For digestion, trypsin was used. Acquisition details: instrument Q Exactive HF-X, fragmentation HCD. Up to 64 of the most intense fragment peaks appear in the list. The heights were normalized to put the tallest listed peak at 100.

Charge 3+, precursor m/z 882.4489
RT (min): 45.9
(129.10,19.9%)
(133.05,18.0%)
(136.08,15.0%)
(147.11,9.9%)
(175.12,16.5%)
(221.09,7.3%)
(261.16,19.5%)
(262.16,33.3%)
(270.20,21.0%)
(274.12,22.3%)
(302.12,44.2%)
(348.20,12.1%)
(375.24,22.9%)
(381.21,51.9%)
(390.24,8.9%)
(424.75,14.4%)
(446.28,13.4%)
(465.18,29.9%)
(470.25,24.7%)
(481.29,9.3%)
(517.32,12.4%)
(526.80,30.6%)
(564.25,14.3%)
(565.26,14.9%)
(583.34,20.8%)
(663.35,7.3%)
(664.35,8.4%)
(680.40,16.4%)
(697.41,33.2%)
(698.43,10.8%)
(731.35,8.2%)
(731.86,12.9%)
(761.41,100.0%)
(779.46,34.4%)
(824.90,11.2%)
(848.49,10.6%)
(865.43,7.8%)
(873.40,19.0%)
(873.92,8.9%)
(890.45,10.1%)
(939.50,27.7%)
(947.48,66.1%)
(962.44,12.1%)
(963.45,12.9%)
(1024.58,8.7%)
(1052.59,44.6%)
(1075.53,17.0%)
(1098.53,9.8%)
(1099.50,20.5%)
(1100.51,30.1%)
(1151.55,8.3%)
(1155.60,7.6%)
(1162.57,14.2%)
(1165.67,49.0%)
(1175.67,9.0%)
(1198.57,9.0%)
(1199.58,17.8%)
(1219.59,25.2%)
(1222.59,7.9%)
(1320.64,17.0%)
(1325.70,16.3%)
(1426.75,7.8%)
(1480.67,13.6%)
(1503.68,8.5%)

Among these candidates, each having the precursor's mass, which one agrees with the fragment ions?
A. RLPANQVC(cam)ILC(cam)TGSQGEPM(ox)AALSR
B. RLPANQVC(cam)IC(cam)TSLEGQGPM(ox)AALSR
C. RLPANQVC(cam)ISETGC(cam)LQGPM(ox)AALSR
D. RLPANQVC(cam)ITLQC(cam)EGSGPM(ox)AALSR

Answer A: RLPANQVC(cam)ILC(cam)TGSQGEPM(ox)AALSR. Series b and y, matched ions: 23 for A, 13 for B, 14 for C and 13 for D.

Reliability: 99%
Identified fragments: y1 +R 175.12, y2 +S 262.16, y3 +L 375.24, y4 +A 446.28, y5 +A 517.32, y7 +PM(ox) 761.41, y7 2+ 381.21, y8 +E 890.45, y9 +G 947.48, y10 +Q 1075.53, y11 +S 1162.57, y12 +G 1219.59, y13 +T 1320.64, y14 +C(cam) 1480.67, b2 +RL 270.20, b6 680.40, b7 +V 779.46, b8 +C(cam) 939.50, b8 2+ 470.25, b9 2+ +I 526.80, b10 +L 1165.67, b10 2+ 583.34, b11 +C(cam) 1325.70, b11 2+ 663.35, b12 +T 1426.75, y7-CH4SO 697.41, y12-CH4SO 1155.60, int(C(cam)I) 274.12, immonium C(cam) 133.05